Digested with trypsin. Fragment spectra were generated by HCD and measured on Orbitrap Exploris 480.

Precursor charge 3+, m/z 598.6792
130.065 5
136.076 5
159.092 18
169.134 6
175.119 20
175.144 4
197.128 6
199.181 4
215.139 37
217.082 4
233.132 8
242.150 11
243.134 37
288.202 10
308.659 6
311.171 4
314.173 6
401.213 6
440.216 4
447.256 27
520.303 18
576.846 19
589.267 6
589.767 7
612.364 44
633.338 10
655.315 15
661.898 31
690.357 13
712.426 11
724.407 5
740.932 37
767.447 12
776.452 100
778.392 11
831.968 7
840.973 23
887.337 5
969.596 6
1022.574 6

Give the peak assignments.
y1 175.119
y3 401.213
y10++ 520.303
y11++ 576.846
y12++ 612.364
y13++ 661.898
y14++ 712.426
y15++ 740.932
y16++ 776.452
y17++ 840.973
b2 243.134
b3 314.173
y6-NH3 724.407
y10-NH3 1022.574
y16-H2O++ 767.447
y17-H2O++ 831.968
a2 215.139
ALG internal 242.150

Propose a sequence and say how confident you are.
IEAGTVALGAGLALRPER
Confidence: 99%
Other candidates: n/a